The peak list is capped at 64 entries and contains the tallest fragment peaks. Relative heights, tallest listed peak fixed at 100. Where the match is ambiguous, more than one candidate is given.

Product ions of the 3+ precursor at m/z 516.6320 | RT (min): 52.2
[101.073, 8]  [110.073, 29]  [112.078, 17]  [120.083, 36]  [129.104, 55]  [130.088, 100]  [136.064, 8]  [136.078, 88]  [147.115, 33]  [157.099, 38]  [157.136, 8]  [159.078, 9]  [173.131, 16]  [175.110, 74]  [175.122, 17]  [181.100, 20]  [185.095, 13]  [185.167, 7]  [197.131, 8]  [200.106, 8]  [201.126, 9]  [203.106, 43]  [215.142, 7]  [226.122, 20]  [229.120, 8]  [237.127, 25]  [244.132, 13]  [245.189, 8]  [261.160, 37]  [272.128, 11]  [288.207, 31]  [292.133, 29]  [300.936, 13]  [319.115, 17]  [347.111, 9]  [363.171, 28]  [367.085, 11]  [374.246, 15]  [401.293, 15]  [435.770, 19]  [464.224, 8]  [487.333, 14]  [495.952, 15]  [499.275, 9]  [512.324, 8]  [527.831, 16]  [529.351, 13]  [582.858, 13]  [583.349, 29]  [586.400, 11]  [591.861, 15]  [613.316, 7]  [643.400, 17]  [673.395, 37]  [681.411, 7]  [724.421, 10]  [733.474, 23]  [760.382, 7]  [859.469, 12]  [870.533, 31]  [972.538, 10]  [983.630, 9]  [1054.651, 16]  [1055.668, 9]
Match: TTYQAIHFVLLNK
Confidence: confident
Modifications: none
Formula: C73H114N18O19
Calculated mass: 1546.8508 Da
Mass error: +15.1 ppm
Share of listed intensity explained: 63%
Bonds covered: 10 of 12
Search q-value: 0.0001
From protein: 3-dehydroquinate synthase (aroB, A0A1D2LLQ3)
Measured neutral mass: 1546.874 Da
Stretches of unproven order: A5-I6
Interpreted peaks:
[101.073, 8](imm. Q)  [110.073, 29](imm. H)  [112.078, 17](unassigned)  [120.083, 36](imm. F)  [129.104, 55](y(1)-H2O)  [130.088, 100](y(1)-NH3)  [136.064, 8](unassigned)  [136.078, 88](imm. Y)  [147.115, 33](y(1))  [157.099, 38](unassigned)  [157.136, 8](unassigned)  [159.078, 9](unassigned)  [173.131, 16](unassigned)  [175.110, 74](a(2))  [175.122, 17](unassigned)  [181.100, 20](unassigned)  [185.095, 13](b(2)-H2O)  [185.167, 7](unassigned)  [197.131, 8](unassigned)  [200.106, 8](internal QA)  [201.126, 9](unassigned)  [203.106, 43](b(2))  [215.142, 7](unassigned)  [226.122, 20](unassigned)  [229.120, 8](unassigned)  [237.127, 25](unassigned)  [244.132, 13](y(2)-NH3)  [245.189, 8](unassigned)  [261.160, 37](y(2))  [272.128, 11](unassigned)  [288.207, 31](unassigned)  [292.133, 29](internal YQ)  [300.936, 13](unassigned)  [319.115, 17](unassigned)  [347.111, 9](unassigned)  [363.171, 28](internal YQA)  [367.085, 11](unassigned)  [374.246, 15](y(3))  [401.293, 15](unassigned)  [435.770, 19](y(7)++)  [464.224, 8](internal TYQA)  [487.333, 14](y(4))  [495.952, 15](unassigned)  [499.275, 9](unassigned)  [512.324, 8](unassigned)  [527.831, 16](y(9)++)  [529.351, 13](unassigned)  [582.858, 13](unassigned)  [583.349, 29](y(10)-NH3++)  [586.400, 11](y(5))  [591.861, 15](y(10)++)  [613.316, 7](unassigned)  [643.400, 17](unassigned)  [673.395, 37](y(11)++)  [681.411, 7](unassigned)  [724.421, 10](unassigned)  [733.474, 23](y(6))  [760.382, 7](unassigned)  [859.469, 12](unassigned)  [870.533, 31](y(7))  [972.538, 10](unassigned)  [983.630, 9](unassigned)  [1054.651, 16](y(9))  [1055.668, 9](unassigned)

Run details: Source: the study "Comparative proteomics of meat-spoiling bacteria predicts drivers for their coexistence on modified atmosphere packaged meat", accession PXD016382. Experimental condition: material: bacterial cells; medium: meat simulation medium; time: exponential growth phase. Digestion enzyme: trypsin. The instrument was Q Exactive HF-X, and the fragmentation method was HCD.